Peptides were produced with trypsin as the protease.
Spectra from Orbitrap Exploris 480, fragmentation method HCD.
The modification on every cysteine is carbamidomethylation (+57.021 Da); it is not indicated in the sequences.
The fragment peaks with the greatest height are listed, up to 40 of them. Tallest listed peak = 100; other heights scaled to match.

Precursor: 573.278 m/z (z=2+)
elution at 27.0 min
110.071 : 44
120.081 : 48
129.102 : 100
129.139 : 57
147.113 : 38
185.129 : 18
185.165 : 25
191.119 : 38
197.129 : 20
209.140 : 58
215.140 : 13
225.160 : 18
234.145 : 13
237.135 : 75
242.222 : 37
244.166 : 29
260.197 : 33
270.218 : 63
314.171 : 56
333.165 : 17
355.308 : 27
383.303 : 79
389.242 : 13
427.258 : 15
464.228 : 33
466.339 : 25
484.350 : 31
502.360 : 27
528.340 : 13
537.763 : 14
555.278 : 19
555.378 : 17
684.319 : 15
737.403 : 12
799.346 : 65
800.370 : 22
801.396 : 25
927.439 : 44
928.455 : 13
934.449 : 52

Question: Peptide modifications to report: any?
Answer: No, nothing to report.

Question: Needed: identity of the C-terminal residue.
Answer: K = lysine.

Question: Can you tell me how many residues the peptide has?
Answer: The peptide has 10 residues.

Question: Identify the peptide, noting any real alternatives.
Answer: AFKDESFSSK
Reliability: near certain, 99%
Other candidates: n/a

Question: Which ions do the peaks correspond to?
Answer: y1 147.113; y2 234.145; y5 555.278; y6 684.319; y7 799.346; y8 927.439; y8++ 464.228; y9++ 537.763; y1-H2O 129.102; a2 191.119; immonium F 120.081

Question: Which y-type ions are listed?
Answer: y1, y2, y5, y6, y7, y8 and y9.